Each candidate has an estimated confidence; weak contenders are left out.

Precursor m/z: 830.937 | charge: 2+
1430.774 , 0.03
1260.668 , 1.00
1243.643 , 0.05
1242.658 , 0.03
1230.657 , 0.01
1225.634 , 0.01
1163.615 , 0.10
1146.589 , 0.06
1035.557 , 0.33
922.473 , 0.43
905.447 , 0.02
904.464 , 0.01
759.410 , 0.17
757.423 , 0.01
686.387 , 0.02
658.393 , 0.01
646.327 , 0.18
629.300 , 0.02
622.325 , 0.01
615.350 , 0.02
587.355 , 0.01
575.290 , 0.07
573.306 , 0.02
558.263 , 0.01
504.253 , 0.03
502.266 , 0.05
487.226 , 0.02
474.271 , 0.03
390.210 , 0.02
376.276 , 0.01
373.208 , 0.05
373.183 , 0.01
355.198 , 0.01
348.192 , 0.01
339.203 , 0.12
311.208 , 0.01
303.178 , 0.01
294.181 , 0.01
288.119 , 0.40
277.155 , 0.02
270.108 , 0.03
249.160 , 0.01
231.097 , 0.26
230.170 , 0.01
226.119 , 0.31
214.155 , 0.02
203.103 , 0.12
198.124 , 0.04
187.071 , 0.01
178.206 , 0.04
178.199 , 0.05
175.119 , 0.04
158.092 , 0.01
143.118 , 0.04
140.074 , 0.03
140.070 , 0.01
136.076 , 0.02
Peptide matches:
- TEGIPQIYLAANSGAR, 0.99
Mods: none | Elemental formula: C72H117N21O24 | Monoisotopic mass: 1659.8580 Da | Bonds covered: 13 of 15 | Source protein: Acetyl-CoA carboxylase 2 (Acacb, E9Q4Z2) | Protein positions: 1809-1824 | Species: Mus musculus | Measured neutral mass: 1659.859 Da
What each peak is: 1260.668 [y(12)], 922.473 [y(9)], 288.119 [b(3)], 1035.557 [y(10)], 226.119 [PQ internal], 231.097 [b(2)], 646.327 [y(7)], 759.410 [y(8)], 203.103 [a(2)], 339.203 [IPQ internal], 1163.615 [y(11)], 575.290 [y(6)], 1146.589 [y(11)-NH3], 502.266 [PQIY internal], 1243.643 [y(12)-NH3], 198.124 [PQ-CO internal], 175.119 [y(1)], 504.253 [y(5)], 1242.658 [y(12)-H2O], 1430.774 [y(14)], 270.108 [b(3)-H2O], 615.350 [PQIYL internal], 905.447 [y(9)-NH3], 487.226 [y(5)-NH3], 686.387 [PQIYLA internal], 390.210 [y(4)], 277.155 [IY internal], 573.306 [y(11)-H2O 2+], 629.300 [y(7)-NH3], 136.076 [imm. Y], 373.183 [y(4)-NH3], 158.092 [y(1)-NH3], 303.178 [y(3)], 348.192 [YLA internal], 558.263 [y(6)-NH3], 249.160 [IY-CO internal], 622.325 [y(12)-NH3 2+], 187.071 [EG internal], 904.464 [y(9)-H2O]

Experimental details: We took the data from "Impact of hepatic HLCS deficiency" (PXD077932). The sample analysed here came from Mus musculus. Conditions of this sample: run type: fraction series; material: liver; genotype: Hlcs floxed; time: 24 h fasted; tmt mix: eGFP-injected control and iCre-injected Hlcs liver knockout; fraction: 22. Proteolytic enzyme: trypsin. How were the spectra acquired? On Orbitrap Fusion Lumos, using HCD.